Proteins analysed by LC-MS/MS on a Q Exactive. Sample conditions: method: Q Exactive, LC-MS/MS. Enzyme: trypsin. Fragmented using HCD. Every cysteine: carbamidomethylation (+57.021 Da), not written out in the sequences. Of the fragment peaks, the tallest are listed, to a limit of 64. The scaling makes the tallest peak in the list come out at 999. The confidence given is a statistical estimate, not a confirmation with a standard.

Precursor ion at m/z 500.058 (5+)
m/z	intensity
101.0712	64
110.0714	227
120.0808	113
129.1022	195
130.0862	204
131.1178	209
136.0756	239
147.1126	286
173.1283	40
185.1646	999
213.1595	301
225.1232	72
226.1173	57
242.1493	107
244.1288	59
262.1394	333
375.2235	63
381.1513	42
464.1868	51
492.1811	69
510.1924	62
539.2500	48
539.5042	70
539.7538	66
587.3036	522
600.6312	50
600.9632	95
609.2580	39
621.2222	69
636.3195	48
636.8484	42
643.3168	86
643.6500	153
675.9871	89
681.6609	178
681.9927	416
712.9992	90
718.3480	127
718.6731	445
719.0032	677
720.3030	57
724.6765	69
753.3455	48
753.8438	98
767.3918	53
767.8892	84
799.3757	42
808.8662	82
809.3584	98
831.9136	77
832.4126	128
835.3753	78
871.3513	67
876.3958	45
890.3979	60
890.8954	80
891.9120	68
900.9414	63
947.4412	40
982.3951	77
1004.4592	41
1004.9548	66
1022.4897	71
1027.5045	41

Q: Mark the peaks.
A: 185.1646 [a2], 587.3036 [y9^2+], 681.9927 [y17^3+ 13C], 262.1394 [y2], 213.1595 [b2], 147.1126 [y1], 136.0756 [immonium Y], 110.0714 [immonium H], 130.0862 [y1-NH3], 129.1022 [y1-H2O], 681.6609 [y17^3+], 643.6500 [y16^3+], 832.4126 [y13^2+], 718.3480 [y11^2+], 120.0808 [immonium F], 242.1493 [int(LQ)], 600.9632 [y14^3+], 767.8892 [y12^2+], 101.0712 [immonium Q], 900.9414 [y14^2+], 375.2235 [y3], 244.1288 [y2-H2O]

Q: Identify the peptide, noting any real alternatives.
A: IVLQNGAHEVFN(deam)HREVNYIDK
Confidence: 90%
Other candidates: none found

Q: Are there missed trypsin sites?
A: 1 missed, following R14.